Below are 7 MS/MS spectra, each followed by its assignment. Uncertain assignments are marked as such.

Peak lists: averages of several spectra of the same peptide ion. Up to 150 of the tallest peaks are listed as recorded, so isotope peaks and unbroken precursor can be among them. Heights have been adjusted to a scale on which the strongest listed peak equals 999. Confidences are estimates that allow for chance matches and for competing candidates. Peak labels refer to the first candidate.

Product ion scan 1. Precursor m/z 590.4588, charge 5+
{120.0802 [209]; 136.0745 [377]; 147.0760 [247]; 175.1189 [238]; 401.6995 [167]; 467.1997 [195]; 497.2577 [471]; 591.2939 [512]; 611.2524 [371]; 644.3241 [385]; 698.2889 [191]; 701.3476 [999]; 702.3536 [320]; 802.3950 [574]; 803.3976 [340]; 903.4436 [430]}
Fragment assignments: 120.0802: imm F; 136.0745: imm Y; 175.1189: y1; 401.6995: y7^2+; 467.1997: b5; 497.2577: y4; 611.2524: b7; 644.3241: y5; 698.2889: b8; 701.3476: y6; 702.3536: y6 isotope; 802.3950: y7; 803.3976: y7 isotope; 903.4436: y8
Rank 1: GQHGSGSSQSSGYGQHGSSSGQTTGFGQHR (strong, 90%)

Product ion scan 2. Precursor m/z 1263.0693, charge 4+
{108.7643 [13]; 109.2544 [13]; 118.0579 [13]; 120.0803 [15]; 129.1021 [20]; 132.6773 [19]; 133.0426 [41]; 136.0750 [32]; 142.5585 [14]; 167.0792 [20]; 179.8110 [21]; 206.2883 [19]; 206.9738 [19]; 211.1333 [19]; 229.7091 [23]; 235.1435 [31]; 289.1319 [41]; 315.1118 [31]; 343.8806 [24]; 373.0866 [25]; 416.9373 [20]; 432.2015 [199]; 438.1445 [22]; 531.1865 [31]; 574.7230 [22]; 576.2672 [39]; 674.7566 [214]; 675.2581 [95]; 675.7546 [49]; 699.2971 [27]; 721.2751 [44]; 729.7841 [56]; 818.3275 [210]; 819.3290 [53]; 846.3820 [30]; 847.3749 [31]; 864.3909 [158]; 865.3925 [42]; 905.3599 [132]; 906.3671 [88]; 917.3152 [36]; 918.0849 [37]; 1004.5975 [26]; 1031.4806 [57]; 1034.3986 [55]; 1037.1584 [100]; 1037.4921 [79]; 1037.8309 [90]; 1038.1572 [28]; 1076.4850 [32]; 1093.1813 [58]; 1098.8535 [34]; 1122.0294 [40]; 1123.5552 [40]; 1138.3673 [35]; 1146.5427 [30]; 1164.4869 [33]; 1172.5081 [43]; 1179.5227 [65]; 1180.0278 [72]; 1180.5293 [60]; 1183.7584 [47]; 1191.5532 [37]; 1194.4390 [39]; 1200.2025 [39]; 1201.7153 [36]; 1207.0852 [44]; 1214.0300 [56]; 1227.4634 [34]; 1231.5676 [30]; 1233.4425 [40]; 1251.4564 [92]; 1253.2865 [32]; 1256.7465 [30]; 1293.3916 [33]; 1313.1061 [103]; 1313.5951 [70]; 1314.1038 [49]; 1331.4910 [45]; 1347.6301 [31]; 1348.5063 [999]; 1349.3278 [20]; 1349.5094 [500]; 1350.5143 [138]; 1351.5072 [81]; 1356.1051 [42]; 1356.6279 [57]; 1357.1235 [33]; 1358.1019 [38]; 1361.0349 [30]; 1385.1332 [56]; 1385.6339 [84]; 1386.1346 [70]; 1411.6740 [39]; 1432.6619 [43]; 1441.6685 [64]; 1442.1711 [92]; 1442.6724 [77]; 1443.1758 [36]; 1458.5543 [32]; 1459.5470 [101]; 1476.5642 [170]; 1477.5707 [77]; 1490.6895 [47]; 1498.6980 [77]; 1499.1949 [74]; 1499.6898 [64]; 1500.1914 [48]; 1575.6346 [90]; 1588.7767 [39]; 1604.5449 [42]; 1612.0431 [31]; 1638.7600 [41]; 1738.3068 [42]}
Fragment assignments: 133.0426: a1; 136.0750: imm Y; 289.1319: b2; 315.1118: internal PGC[Carbamidomethyl]; 432.2015: y3; 531.1865: internal PGC[Carbamidomethyl]ES; 576.2672: internal PDTYV; 674.7566: y11^2+; 675.2581: y11^2+ isotope; 675.7546: y11^2+ 2nd isotope; 721.2751: y5; 729.7841: y12-18^2+; 818.3275: y6; 819.3290: y6 isotope; 846.3820: b7-18; 847.3749: b7-18 isotope; 864.3909: b7; 865.3925: b7 isotope; 905.3599: y7; 906.3671: y7 isotope; 1034.3986: y8; 1037.1584: b27^3+; 1037.4921: b27^3+ isotope; 1037.8309: b27^3+ 2nd isotope; 1038.1572: b27^3+ 3rd isotope; 1179.5227: b19^2+; 1180.0278: b19^2+ isotope; 1180.5293: b19^2+ 2nd isotope; 1194.4390: y9; 1233.4425: y10-18; 1251.4564: y10; 1313.1061: b22^2+; 1313.5951: b22^2+ isotope; 1314.1038: b22^2+ 2nd isotope; 1331.4910: y11-17; 1348.5063: y11; 1349.5094: y11 isotope; 1350.5143: y11 2nd isotope; 1351.5072: y11 3rd isotope; 1356.6279: b23^2+; 1357.1235: b23^2+ isotope; 1385.1332: b24^2+; 1385.6339: b24^2+ isotope; 1386.1346: b24^2+ 2nd isotope; 1432.6619: b25-18^2+; 1441.6685: b25^2+; 1442.1711: b25^2+ isotope; 1442.6724: b25^2+ 2nd isotope; 1443.1758: b25^2+ 3rd isotope; 1458.5543: y12-18; 1459.5470: y12-17; 1476.5642: y12; 1477.5707: y12 isotope; 1498.6980: b26^2+; 1499.1949: b26^2+ isotope; 1499.6898: b26^2+ 2nd isotope; 1500.1914: b26^2+ 3rd isotope; 1575.6346: y13
Rank 1: C[Carbamidomethyl]KPDTYVPTC[Carbamidomethyl]WLLNNC[Carbamidomethyl]HPTPGLSGINLTTYVQPGC[Carbamidomethyl]ESPC[Carbamidomethyl]EPRC[Carbamidomethyl] (strong, 90%)

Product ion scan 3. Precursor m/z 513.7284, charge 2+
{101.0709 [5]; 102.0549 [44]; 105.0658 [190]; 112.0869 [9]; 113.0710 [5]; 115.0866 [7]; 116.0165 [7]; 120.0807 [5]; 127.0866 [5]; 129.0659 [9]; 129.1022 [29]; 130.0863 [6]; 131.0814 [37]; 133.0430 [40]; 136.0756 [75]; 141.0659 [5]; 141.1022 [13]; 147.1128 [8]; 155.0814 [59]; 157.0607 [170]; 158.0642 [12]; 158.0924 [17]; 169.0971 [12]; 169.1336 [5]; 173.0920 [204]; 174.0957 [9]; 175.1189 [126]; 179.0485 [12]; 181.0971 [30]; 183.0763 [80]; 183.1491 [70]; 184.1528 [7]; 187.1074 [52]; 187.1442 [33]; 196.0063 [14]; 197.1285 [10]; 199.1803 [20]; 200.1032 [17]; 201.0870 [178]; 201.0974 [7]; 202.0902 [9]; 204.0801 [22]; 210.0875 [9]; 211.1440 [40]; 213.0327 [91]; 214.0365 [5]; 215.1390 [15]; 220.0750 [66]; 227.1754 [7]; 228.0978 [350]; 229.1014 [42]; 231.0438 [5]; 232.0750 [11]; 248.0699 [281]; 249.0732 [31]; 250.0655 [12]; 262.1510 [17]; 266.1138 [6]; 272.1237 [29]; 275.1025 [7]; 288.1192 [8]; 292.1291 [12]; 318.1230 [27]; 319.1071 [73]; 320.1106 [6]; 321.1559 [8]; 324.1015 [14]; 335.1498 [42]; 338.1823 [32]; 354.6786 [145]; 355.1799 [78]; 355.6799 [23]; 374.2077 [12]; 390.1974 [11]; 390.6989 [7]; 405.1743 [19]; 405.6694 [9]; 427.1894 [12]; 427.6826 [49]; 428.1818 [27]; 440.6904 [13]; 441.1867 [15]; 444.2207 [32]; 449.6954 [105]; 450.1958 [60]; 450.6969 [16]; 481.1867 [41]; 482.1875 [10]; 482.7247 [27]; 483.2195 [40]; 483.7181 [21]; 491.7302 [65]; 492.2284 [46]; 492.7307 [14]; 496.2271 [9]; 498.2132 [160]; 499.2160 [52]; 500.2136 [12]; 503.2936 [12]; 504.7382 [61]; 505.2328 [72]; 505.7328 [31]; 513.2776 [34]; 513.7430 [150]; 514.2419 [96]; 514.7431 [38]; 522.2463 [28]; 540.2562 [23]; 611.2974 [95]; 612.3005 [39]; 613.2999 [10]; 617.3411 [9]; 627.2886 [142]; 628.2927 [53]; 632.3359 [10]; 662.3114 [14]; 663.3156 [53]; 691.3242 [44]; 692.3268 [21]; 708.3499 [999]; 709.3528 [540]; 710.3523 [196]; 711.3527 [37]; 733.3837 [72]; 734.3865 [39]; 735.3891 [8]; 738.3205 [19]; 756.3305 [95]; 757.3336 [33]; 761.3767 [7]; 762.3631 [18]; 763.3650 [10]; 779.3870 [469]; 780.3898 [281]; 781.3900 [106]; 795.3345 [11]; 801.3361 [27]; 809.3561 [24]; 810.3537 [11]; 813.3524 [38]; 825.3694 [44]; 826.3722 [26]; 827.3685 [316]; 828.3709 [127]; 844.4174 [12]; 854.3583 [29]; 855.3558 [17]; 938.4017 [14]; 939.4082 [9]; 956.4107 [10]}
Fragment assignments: 112.0869: imm R-17; 133.0430: imm C(cam); 136.0756: imm Y; 141.1022: internal AP-28; 158.0924: y1-17; 169.0971: internal AP; 175.1189: y1; 183.1491: internal PI-28; 184.1528: internal PI-28 isotope; 204.0801: internal C[Carbamidomethyl]A-28; 211.1440: internal PI; 220.0750: a2; 232.0750: internal C[Carbamidomethyl]A; 248.0699: b2; 249.0732: b2 isotope; 318.1230: y2-17; 319.1071: b3; 320.1106: b3 isotope; 324.1015: internal YC[Carbamidomethyl]; 335.1498: y2; 354.6786: y5^2+; 355.1799: y5^2+ isotope; 355.6799: y5^2+ 2nd isotope; 374.2077: internal PIY; 390.1974: y6^2+; 390.6989: y6^2+ isotope; 481.1867: y3-17; 482.1875: y3-17 isotope; 498.2132: y3; 499.2160: y3 isotope; 500.2136: y3 2nd isotope; 611.2974: y4; 612.3005: y4 isotope; 613.2999: y4 2nd isotope; 691.3242: y5-17; 692.3268: y5-17 isotope; 708.3499: y5; 709.3528: y5 isotope; 710.3523: y5 2nd isotope; 711.3527: y5 3rd isotope; 762.3631: y6-17; 763.3650: y6-17 isotope; 779.3870: y6; 780.3898: y6 isotope; 781.3900: y6 2nd isotope
Rank 1: SC[Carbamidomethyl]APIYC[Carbamidomethyl]R (very strong, 99%)

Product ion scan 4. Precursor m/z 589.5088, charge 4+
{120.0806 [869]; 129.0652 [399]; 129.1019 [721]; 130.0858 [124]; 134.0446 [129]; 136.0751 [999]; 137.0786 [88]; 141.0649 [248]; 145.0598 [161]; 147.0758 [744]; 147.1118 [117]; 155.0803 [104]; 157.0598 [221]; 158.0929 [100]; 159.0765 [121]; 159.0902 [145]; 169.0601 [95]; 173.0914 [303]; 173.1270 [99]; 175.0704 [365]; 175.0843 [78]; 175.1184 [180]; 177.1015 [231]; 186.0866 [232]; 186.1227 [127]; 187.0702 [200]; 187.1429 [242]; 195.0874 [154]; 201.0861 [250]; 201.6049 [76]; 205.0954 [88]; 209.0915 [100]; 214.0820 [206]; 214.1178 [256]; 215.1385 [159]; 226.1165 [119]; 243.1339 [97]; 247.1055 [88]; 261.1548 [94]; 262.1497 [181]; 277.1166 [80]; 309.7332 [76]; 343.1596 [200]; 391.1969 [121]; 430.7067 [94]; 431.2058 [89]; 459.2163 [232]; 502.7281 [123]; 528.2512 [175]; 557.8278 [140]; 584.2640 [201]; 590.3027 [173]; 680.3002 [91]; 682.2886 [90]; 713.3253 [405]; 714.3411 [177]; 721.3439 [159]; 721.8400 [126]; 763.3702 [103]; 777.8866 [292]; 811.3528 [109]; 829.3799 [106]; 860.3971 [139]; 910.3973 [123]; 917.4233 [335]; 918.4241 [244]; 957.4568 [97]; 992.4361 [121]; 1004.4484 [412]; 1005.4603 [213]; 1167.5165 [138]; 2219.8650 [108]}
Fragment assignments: 120.0806: imm F; 136.0751: imm Y; 137.0786: imm Y isotope; 141.0649: internal GT-18; 145.0598: internal SG; 147.0758: a2; 157.0598: b2-18; 158.0929: y1-17; 159.0765: internal GT; 175.0704: b2; 175.1184: y1; 177.1015: internal GF-28; 186.0866: internal GQ; 195.0874: internal HG; 205.0954: internal GF; 214.0820: b3-18; 262.1497: y2; 391.1969: y3; 430.7067: y7^2+; 431.2058: y7^2+ isotope; 459.2163: y8^2+; 502.7281: y9^2+; 528.2512: y4; 584.2640: y10^2+; 713.3253: y6; 860.3971: y7; 917.4233: y8; 918.4241: y8 isotope; 1004.4484: y9; 1005.4603: y9 isotope; 1167.5165: y10
Rank 1: SSGFGQHGTGSGQYSGFGQHESR (strong, 90%)

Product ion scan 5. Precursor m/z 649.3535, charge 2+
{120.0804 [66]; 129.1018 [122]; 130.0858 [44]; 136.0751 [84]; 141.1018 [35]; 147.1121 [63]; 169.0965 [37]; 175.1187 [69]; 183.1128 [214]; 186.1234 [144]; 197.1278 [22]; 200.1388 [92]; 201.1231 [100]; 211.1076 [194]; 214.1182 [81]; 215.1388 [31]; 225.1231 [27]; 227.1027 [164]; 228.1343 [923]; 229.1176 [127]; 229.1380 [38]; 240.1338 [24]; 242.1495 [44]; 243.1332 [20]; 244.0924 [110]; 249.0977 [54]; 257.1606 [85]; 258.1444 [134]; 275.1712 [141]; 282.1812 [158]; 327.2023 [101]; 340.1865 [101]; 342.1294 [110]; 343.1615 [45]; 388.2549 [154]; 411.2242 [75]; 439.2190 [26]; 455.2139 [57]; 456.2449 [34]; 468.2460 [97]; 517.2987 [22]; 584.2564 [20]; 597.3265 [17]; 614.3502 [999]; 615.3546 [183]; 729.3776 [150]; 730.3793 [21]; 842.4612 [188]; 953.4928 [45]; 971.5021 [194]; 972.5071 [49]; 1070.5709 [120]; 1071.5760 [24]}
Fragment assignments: 129.1018: y1-18; 130.0858: y1-17; 147.1121: y1; 186.1234: internal NV-28; 200.1388: a2; 201.1231: internal VE-28; 211.1076: b2-17; 214.1182: internal NV; 215.1388: internal EI-28; 225.1231: internal EI-18; 227.1027: internal PE; 228.1343: b2; 229.1176: internal VE; 229.1380: b2 isotope; 242.1495: internal IQ; 243.1332: internal EI; 257.1606: y2-18; 258.1444: y2-17; 275.1712: y2; 327.2023: b3; 340.1865: internal PEI; 342.1294: internal DPE; 343.1615: internal NVE; 388.2549: y3; 439.2190: b4-17; 455.2139: internal EIDP; 456.2449: b4; 468.2460: internal PEIQ; 517.2987: y4; 597.3265: y5-17; 614.3502: y5; 615.3546: y5 isotope; 729.3776: y6; 730.3793: y6 isotope; 842.4612: y7; 953.4928: y8-18; 971.5021: y8; 972.5071: y8 isotope; 1070.5709: y9; 1071.5760: y9 isotope
Rank 1: LNVEIDPEIQK (weak, 50%); else LNVELDPEIQK (weak, 50%)

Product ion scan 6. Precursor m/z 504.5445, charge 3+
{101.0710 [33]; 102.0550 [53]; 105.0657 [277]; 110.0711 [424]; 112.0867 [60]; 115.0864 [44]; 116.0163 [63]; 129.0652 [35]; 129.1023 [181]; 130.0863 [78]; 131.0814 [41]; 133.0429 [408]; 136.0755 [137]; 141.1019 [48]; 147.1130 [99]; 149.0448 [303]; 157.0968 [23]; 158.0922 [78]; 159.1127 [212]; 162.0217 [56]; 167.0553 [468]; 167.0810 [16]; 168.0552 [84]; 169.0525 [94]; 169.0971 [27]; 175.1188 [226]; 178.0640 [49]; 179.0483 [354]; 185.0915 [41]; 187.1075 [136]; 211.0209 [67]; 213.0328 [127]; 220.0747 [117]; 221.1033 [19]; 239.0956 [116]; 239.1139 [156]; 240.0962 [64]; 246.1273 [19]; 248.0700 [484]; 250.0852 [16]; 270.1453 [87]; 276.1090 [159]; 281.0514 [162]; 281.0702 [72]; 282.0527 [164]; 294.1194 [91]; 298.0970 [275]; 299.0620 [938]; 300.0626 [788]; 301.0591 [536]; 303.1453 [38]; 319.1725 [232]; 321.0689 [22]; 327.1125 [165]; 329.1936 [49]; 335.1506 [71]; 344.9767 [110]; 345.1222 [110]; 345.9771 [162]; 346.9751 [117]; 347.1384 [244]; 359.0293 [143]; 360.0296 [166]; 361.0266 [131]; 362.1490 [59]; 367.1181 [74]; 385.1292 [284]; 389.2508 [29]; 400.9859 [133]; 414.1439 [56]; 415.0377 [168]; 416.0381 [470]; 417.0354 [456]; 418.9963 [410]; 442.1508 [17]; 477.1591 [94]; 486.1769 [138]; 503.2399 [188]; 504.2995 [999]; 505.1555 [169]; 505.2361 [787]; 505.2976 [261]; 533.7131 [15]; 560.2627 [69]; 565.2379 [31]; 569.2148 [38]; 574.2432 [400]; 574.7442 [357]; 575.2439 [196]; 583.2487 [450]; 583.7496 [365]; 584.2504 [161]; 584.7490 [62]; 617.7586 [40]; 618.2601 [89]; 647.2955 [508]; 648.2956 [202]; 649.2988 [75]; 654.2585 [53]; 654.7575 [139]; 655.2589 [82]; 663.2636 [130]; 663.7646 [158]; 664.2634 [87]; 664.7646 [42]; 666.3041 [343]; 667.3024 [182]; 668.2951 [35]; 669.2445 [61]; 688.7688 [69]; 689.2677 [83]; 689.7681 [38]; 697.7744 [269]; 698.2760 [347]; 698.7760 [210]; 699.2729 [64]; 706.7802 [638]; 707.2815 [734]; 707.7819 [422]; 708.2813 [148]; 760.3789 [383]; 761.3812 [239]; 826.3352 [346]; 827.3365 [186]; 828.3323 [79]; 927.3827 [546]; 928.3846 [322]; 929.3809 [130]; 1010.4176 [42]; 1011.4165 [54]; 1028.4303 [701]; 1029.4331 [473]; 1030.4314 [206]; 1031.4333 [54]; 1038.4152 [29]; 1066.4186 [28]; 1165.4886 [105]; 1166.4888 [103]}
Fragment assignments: 110.0711: imm H; 112.0867: imm R-17; 133.0429: imm C(cam); 136.0755: imm Y; 159.1127: a2; 169.0971: b2-18; 179.0483: y1; 187.1075: b2; 250.0852: y2; 347.1384: b3; 367.1181: internal SC[Carbamidomethyl]H-18; 385.1292: internal SC[Carbamidomethyl]H; 486.1769: internal SC[Carbamidomethyl]HT; 574.2432: b9-18^2+; 574.7442: b9-18^2+ isotope; 575.2439: b9-18^2+ 2nd isotope; 583.2487: b9^2+; 583.7496: b9^2+ isotope; 584.2504: b9^2+ 2nd isotope; 584.7490: b9^2+ 3rd isotope; 654.2585: y10-18^2+; 663.2636: y10^2+; 663.7646: y10^2+ isotope; 664.2634: y10^2+ 2nd isotope; 664.7646: y10^2+ 3rd isotope; 666.3041: y5; 667.3024: y5 isotope; 668.2951: y5 2nd isotope; 697.7744: y11-18^2+; 698.2760: y11-18^2+ isotope; 698.7760: y11-18^2+ 2nd isotope; 699.2729: y11-18^2+ 3rd isotope; 706.7802: y11^2+; 707.2815: y11^2+ isotope; 707.7819: y11^2+ 2nd isotope; 708.2813: y11^2+ 3rd isotope; 826.3352: y6; 827.3365: y6 isotope; 828.3323: y6 2nd isotope; 927.3827: y7; 928.3846: y7 isotope; 929.3809: y7 2nd isotope; 1010.4176: y8-18; 1028.4303: y8; 1029.4331: y8 isotope; 1030.4314: y8 2nd isotope; 1031.4333: y8 3rd isotope; 1165.4886: b9; 1166.4888: b9 isotope
Rank 1: VSC[Carbamidomethyl]HTTC[Carbamidomethyl]YRPAC[Carbamidomethyl] (very strong, 99%)

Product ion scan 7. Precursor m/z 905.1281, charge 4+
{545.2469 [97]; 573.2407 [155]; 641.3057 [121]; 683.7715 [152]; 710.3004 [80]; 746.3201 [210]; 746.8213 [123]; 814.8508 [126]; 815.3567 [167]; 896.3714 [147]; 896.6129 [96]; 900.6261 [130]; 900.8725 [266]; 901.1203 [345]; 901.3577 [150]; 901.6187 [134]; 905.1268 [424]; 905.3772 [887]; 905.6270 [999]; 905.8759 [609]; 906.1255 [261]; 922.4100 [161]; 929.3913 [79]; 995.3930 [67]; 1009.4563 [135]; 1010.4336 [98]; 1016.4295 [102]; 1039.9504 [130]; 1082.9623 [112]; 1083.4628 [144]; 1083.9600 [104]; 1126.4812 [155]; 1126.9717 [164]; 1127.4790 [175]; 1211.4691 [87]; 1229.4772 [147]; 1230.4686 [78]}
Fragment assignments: 545.2469: a6; 573.2407: b6; 641.3057: y6; 683.7715: b13^2+; 710.3004: b7; 746.3201: y16^2+; 746.8213: y16^2+ isotope; 814.8508: y17^2+; 815.3567: y17^2+ isotope; 900.6261: precursor-18^4+; 900.8725: precursor-17^4+; 901.1203: precursor-17^4+ isotope; 901.3577: precursor-17^4+ 2nd isotope; 901.6187: precursor-17^4+ 3rd isotope; 905.1268: precursor^4+; 905.3772: precursor^4+ isotope; 905.6270: precursor^4+ 2nd isotope; 905.8759: precursor^4+ 3rd isotope; 922.4100: y9; 929.3913: y19^2+; 995.3930: b19^2+; 1009.4563: y10; 1082.9623: y22^2+; 1083.4628: y22^2+ isotope; 1083.9600: y22^2+ 2nd isotope; 1126.4812: y23^2+; 1126.9717: y23^2+ isotope; 1127.4790: y23^2+ 2nd isotope; 1211.4691: b12-18; 1229.4772: b12; 1230.4686: b12 isotope
Rank 1: SSGFGHHESSSEHSSGYTQHGSGSGHSSGHGQHGSR (strong, 90%)

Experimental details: Sampled organism(s): Homo sapiens. Fragmented by HCD.